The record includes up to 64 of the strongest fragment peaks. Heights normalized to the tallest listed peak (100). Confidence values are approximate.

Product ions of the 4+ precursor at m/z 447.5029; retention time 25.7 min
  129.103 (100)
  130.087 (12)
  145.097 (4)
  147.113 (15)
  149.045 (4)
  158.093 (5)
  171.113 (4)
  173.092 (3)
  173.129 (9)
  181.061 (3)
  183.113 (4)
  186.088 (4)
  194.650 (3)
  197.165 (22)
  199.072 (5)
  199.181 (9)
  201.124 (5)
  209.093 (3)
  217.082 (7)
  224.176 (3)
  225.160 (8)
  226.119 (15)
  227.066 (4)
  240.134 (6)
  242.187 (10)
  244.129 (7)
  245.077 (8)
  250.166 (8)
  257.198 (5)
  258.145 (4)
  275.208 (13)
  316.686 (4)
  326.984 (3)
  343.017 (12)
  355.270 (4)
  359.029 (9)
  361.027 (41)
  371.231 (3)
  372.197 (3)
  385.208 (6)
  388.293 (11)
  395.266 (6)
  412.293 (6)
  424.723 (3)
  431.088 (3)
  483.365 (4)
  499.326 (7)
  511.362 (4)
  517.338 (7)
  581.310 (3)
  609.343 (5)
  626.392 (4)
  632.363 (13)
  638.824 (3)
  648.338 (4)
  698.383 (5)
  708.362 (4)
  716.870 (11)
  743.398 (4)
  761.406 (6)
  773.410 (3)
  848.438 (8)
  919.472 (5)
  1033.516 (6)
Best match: KILGVDKNASEDEIKK - 99%
Formula: C77H135N21O27; Theoretical neutral mass: 1785.9836 Da; Precursor mass error: -0.6 ppm; Bonds covered: 14 of 15; Source protein: DnaJ homolog subfamily C member 7 (DNAJC7, Q99615); Position in protein: 384-399; Measured neutral mass: 1785.982 Da
Peak annotations: y1-H2O = 129.103, y1 = 147.113, y5 = 632.363, y2 = 275.208, y1-NH3 = 130.087, y13 2+ = 716.870, y3 = 388.293, b2 = 242.187, y7 = 848.438, y4-H2O 2+ = 250.166, b2-NH3 = 225.160, y4-H2O = 499.326, y4 = 517.338, y6 = 761.406, y9 = 1033.516, b4 = 412.293, internal-LGVD = 385.208, b4-NH3 = 395.266, y8 = 919.472, y2-H2O = 257.198, b5 = 511.362, b6 = 626.392, b3 = 355.270, y5 2+ = 316.686, a5 = 483.365, y13-NH3 2+ = 708.362, y6-H2O = 743.398, y7 2+ = 424.723, b2-H2O = 224.176, y14 2+ = 773.410, y6-H2O 2+ = 372.197, y10 2+ = 581.310, y11 2+ = 638.824, internal-EIK = 371.231, y3 2+ = 194.650

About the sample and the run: Organism of origin: Homo sapiens. Fragmentation = HCD.